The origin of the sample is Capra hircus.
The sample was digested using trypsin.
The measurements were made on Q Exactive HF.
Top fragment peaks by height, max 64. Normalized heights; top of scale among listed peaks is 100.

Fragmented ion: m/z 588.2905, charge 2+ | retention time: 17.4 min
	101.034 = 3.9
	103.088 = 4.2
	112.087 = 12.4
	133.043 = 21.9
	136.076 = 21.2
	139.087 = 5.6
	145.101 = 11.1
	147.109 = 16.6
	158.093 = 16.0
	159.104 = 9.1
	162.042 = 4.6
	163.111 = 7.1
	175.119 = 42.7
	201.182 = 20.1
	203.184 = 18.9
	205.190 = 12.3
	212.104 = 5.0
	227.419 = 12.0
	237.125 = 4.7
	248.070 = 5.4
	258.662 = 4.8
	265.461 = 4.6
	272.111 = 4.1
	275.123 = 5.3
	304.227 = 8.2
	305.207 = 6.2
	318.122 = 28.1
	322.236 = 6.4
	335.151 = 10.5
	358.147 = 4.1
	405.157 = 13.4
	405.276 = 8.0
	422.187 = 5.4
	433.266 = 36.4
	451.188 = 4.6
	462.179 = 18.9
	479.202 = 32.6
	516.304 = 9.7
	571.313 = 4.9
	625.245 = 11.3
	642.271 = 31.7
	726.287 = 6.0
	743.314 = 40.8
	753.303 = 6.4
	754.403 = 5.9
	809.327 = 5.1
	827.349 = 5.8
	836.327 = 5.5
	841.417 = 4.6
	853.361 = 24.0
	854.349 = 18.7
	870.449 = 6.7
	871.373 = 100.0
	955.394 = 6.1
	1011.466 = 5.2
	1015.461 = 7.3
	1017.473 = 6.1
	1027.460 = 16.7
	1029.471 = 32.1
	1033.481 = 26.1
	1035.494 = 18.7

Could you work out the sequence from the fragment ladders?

Converting the precursor at m/z 588.2905 (2+) to neutral mass gives 1174.566 Da.

Reading the y ions from the C-terminus, with water plus a proton (19.018) as the start:
y1 175.119: +156.101 = R
y2 335.151: +160.032 = C(+57.02)
y3 422.187: +87.036 = S
y4 479.202: +57.015 = G
y5 642.271: +163.069 = Y
y6 743.314: +101.043 = T
Delta mass, final y ion to intact peptide (MH+): 432.26 = Q with the terminal +304.21

We read the b series from the N-terminus, starting from a proton (1.007):
b1 433.266: +432.259 = Q with the terminal +304.21
b ion 754.403: +321.137 = a gap, left open
Mass difference, last b ion to MH+ minus H2O: 403.16 = a gap, left open

The match is [+304.2054]-QTYGSC[+57.0215]R (calculated mass 1174.571 Da).

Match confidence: firm
Explained peaks:
  112.09 Imm-R-NH3
  133.04 Imm-C(cam)
  136.08 Imm-Y
  158.09 y1-NH3
  175.12 y1
  318.12 y2-NH3
  335.15 y2
  405.16 y3-NH3
  405.28 a1
  422.19 y3
  433.27 b1
  462.18 y4-NH3
  479.20 y4
  516.30 b2-H2O
  625.25 y5-NH3
  642.27 y5
  726.29 y6-NH3
  743.31 y6
  754.40 b4